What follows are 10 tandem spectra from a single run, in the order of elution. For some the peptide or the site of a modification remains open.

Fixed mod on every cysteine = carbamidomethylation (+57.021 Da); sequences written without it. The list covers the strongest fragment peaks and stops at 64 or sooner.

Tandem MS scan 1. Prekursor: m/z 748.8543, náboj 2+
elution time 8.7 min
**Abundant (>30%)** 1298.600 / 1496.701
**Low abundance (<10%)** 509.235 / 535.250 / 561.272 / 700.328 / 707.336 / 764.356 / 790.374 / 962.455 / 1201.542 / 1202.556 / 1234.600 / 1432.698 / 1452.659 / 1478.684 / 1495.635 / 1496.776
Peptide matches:
- PTPPNAEPSAPGSM(ox)K (50%)
- PTPPNAEPSAP(ox)GSMK (35%)
The fragments leave the site open.
Source protein: Catalase (Amuc_2070, B2UPA8)
Taxon: Akkermansia muciniphila
Explained peaks, assuming the first: int PPNAE = 509.235, y5 = 535.250, y14²⁺ = 700.328, b7 = 707.336, y8 = 790.374, b10 = 962.455, y12 = 1201.542, y12 13C = 1202.556, y13-CH4SO = 1234.600, y13 = 1298.600, precursor = 1496.701

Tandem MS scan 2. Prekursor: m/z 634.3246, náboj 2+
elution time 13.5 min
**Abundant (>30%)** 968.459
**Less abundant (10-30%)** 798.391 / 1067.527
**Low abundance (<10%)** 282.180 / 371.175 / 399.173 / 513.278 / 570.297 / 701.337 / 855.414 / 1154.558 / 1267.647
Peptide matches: not identified

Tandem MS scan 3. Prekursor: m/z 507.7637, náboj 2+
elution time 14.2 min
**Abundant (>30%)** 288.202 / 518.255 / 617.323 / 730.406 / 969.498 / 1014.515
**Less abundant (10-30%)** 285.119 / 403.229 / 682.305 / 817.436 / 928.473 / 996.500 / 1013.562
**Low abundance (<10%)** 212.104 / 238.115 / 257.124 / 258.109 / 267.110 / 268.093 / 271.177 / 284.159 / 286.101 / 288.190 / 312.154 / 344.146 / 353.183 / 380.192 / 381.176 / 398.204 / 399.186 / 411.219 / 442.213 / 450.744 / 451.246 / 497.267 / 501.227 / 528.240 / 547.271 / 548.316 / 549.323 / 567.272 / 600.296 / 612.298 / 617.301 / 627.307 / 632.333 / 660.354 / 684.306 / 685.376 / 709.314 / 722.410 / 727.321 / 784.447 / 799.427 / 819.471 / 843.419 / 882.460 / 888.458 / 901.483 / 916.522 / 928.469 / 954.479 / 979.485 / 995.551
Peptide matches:
- NT(-h2o)SLVDDIR (90%)
Elemental formula: C42H71N13O16
Source protein: Cell division protein FtsA (Amuc_1101, B2UR42)
Taxon: Akkermansia muciniphila
Explained peaks: a3 = 257.124, b3-H2O = 267.110, b3-NH3 = 268.093, y2-NH3 = 271.177, int T(-h2o)SL = 284.159, b3 = 285.119, y2 = 288.202, int DDI = 344.146, b4-H2O = 380.192, b4-NH3 = 381.176, b4 = 398.204, y3 = 403.229, y8²⁺ = 450.744, b5 = 497.267, y4-NH3 = 501.227, y4 = 518.255, y5-NH3 = 600.296, b6 = 612.298, y5 = 617.323, b7-H2O = 709.314, b7 = 727.321, y6 = 730.406, y7-H2O = 799.427, y7 = 817.436, y8-H2O = 882.460, precursor = 1014.515

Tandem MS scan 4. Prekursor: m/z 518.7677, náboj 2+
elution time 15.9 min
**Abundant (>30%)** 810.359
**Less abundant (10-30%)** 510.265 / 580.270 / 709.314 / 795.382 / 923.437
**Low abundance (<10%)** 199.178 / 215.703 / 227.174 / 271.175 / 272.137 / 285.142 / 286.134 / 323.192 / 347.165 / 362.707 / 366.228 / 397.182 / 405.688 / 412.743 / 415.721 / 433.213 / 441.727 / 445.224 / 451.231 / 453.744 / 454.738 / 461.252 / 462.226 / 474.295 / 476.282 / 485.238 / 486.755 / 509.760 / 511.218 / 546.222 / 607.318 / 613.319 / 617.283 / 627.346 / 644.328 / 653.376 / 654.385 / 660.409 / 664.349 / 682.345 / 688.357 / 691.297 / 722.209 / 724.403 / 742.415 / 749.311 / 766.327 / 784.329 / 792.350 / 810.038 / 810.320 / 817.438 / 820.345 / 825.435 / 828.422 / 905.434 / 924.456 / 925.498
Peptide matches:
- ILTEEEFR (99%)
Elemental formula: C46H73N11O16
Source protein: DNA-directed RNA polymerase subunit beta' (rpoC, B2UQY1)
Taxon: Akkermansia muciniphila
Explained peaks: a2 = 199.178, b2 = 227.174, y6²⁺ = 405.688, y3-H2O = 433.213, y3 = 451.231, y7²⁺ = 462.226, precursor-H2O²⁺ = 509.760, precursor-H2O²⁺ 13C = 510.265, y4 = 580.270, y5-H2O = 691.297, y5 = 709.314, y6-H2O = 792.350, y6 = 810.359, y7-H2O = 905.434, y7 = 923.437

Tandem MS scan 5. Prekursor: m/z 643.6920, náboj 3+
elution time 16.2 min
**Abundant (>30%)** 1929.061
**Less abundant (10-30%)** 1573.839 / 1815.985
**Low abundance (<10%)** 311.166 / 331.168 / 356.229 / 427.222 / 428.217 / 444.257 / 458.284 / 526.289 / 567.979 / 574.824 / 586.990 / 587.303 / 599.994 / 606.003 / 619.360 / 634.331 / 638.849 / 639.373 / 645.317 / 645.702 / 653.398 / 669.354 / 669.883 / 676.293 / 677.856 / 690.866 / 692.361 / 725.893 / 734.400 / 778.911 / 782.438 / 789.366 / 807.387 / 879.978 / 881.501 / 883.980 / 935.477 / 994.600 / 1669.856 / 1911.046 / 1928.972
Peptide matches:
- IGGKPVTEVIKDTEW(ox)LK (75%)
Explained peaks: b4 = 356.229, y3-H2O = 444.257, int PVTEV = 526.289, y15³⁺ = 586.990, b12²⁺ = 619.360, y10²⁺ = 638.849, int PVTEVI = 639.373, b7 = 653.398, b13²⁺ = 669.883, y5 = 692.361, b14-NH3²⁺ = 725.893, b14²⁺ = 734.400, y13-NH3²⁺ = 778.911, b8 = 782.438, y6-H2O = 789.366, y6 = 807.387, y15²⁺ = 879.978, b9 = 881.501, y7 = 935.477, b10 = 994.600, y13 = 1573.839, b15 = 1669.856, y16 = 1815.985, precursor = 1929.061

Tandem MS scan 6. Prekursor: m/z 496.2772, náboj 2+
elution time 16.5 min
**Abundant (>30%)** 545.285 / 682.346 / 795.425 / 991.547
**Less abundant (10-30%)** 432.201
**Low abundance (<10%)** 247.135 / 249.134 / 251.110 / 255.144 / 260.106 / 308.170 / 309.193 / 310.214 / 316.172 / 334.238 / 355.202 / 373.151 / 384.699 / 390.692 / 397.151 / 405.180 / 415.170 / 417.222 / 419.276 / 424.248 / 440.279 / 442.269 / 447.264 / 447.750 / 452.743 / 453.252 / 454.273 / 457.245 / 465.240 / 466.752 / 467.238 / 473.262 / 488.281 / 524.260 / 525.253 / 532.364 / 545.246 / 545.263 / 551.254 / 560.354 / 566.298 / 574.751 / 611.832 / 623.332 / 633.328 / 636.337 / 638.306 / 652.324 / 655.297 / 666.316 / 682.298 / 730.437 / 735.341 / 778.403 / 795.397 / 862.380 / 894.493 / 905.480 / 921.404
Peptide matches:
- PVIHICPR (99%)
Elemental formula: C44H74N14O10S
Source protein: D-alanine--D-alanine ligase (ddl, B2UPW3)
Taxon: Akkermansia muciniphila
Explained peaks: y2-NH3 = 255.144, b3 = 310.214, y3-NH3 = 415.170, a4 = 419.276, y3 = 432.201, b4 = 447.264, y7²⁺ = 447.750, int IHIC = 524.260, y4 = 545.285, b5 = 560.354, y5 = 682.346, y6-NH3 = 778.403, y6 = 795.425, y7 = 894.493, precursor = 991.547

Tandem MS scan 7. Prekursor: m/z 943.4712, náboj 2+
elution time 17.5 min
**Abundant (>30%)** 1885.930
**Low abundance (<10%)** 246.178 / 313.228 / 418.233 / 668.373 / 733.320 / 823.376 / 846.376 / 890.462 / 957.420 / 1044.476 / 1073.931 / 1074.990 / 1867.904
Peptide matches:
- KLAPQEYVDNFYGDVK (80%)
Explained peaks: y2 = 246.178, b3 = 313.228, y4 = 418.233, y8 = 957.420, precursor = 1885.930

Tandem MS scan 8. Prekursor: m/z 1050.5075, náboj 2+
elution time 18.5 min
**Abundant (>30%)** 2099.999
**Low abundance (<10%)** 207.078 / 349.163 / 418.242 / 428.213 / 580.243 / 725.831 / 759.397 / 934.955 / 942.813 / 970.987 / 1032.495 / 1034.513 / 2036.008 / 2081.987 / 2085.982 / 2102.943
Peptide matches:
- PAYTM(ox)GGTGGGIVYNVEELR (55%)
Explained peaks: b5 = 580.243, y6 = 759.397, precursor = 2099.999

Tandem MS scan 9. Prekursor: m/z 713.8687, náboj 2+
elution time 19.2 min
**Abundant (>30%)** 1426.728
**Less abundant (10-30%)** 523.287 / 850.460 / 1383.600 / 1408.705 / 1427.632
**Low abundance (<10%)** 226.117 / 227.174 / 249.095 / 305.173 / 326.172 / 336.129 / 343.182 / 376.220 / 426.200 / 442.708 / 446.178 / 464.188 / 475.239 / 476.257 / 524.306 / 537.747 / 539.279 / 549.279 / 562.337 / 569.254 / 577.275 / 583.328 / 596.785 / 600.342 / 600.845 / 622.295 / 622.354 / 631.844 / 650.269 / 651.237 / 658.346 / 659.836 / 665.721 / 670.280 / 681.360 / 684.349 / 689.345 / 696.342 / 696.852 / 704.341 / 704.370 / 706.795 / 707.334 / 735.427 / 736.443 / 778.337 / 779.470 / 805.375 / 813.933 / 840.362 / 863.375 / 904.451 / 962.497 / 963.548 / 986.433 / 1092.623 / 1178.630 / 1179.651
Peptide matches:
- (pyro)-EHSQLDLVFAGTK (85%)
Elemental formula: C64H99N17O20
Source protein: Polyribonucleotide nucleotidyltransferase (pnp, B2UNA9)
Taxon: Akkermansia muciniphila
Explained peaks: b2 = 249.095, b3 = 336.129, y4 = 376.220, b4-H2O = 446.178, b4 = 464.188, y5 = 523.287, a5 = 549.279, b5 = 577.275, y6 = 622.354, y12²⁺ = 658.346, y7 = 735.427, b7 = 805.375, y8 = 850.460, b8 = 904.451, y9 = 963.548, y11 = 1178.630, precursor = 1426.728

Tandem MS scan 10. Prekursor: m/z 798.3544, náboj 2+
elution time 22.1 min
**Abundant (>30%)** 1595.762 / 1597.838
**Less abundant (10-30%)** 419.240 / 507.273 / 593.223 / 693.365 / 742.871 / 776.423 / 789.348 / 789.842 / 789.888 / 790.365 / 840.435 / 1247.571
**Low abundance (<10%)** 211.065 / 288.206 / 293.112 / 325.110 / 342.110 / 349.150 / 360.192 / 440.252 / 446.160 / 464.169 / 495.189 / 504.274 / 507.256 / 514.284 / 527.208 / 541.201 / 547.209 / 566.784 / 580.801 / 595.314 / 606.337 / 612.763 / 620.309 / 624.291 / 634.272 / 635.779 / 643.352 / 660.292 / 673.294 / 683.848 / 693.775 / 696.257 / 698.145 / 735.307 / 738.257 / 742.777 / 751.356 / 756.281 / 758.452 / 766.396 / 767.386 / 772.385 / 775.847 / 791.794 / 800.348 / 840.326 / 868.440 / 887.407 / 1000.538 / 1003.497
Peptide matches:
- SW(kyn)ADEYFSVFANR (85%)
Elemental formula: C73H98N18O23
Source protein: Alanine--glyoxylate transaminase (Amuc_0703, B2UQ05)
Taxon: Akkermansia muciniphila
Explained peaks: b3 = 349.150, y3 = 360.192, b4-H2O = 446.160, b4 = 464.169, y4 = 507.273, y9²⁺ = 566.784, b5 = 593.223, y5 = 606.337, y10²⁺ = 624.291, y6 = 693.365, b6 = 756.281, precursor-H2O²⁺ = 789.348, precursor-NH3²⁺ = 789.842, y7 = 840.435, y8 = 1003.497, y10 = 1247.571

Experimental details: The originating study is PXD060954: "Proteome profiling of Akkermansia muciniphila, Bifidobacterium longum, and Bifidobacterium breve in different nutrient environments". Sampled organism(s): Akkermansia muciniphila ATCC BAA-835. Recorded for this sample: strain: ATCC BAA-835; treatment: monoculture; medium: BHI base medium; material: cell pellet; time: 24 h. The digesting enzyme was trypsin. Spectra from timsTOF Pro.